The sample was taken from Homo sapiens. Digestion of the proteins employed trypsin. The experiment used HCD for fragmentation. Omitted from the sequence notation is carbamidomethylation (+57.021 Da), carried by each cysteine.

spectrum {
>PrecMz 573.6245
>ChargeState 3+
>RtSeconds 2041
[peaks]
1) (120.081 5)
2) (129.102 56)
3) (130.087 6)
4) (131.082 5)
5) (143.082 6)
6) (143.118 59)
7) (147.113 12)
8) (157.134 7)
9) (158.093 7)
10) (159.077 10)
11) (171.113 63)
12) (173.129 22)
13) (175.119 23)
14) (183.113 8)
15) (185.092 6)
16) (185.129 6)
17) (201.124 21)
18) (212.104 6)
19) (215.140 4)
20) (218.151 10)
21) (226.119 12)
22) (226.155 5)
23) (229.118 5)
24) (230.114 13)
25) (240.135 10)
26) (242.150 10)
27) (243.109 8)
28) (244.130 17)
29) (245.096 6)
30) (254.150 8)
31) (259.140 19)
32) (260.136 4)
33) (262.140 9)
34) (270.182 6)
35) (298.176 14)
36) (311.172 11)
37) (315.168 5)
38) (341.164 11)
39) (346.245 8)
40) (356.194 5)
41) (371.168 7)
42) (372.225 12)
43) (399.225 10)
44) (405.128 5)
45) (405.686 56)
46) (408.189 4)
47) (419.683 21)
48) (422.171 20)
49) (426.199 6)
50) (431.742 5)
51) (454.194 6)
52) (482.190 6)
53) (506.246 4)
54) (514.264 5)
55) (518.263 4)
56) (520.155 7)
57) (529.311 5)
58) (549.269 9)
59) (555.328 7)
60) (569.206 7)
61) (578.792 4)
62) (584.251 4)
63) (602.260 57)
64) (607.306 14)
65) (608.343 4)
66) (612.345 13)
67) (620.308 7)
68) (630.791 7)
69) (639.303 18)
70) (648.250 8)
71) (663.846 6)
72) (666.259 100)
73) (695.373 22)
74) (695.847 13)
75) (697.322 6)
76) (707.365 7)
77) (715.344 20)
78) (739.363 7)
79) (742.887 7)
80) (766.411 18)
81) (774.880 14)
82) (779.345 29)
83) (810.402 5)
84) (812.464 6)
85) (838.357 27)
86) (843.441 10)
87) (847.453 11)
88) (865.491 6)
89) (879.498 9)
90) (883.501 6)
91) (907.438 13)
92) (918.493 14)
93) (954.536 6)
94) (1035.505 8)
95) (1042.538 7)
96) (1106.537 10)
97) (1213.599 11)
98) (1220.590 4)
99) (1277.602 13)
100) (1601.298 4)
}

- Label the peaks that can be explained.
  - 129.102: y1-H2O
- 130.087: y1-NH3
- 143.118: a2
- 147.113: y1
- 171.113: b2
- 212.104: int AAS-H2O
- 230.114: int AAS
- 242.150: b3
- 243.109: int GNA
- 244.130: y2-H2O
- 262.140: y2
- 311.172: b4-H2O
- 356.194: int IGNA
- 371.168: int GNAQ
- 405.128: int PM(ox)C
- 422.171: y3
- 520.155: int PM(ox)CD
- 569.206: y4
- 602.260: y5-CH4SO
- 607.306: y11-CH4SO^2+
- 630.791: y11-NH3^2+
- 639.303: y11^2+
- 648.250: y5-H2O
- 663.846: y12-CH4SO^2+
- 666.259: y5
- 695.847: y12^2+
- 707.365: y13-CH4SO^2+
- 715.344: y6-CH4SO
- 739.363: y13^2+
- 774.880: y14^2+
- 779.345: y6
- 810.402: y15^2+
- 843.441: y7-CH4SO
- 907.438: y7
- 1035.505: y8
- 1042.538: y9-CH4SO
- 1106.537: y9
- 1213.599: y11-CH4SO
- 1220.590: y10
- 1277.602: y11

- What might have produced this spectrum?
  VAASIGNAQKLPM(ox)CDK
Confidence: very high, 99%

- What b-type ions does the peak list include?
  b2 and b3.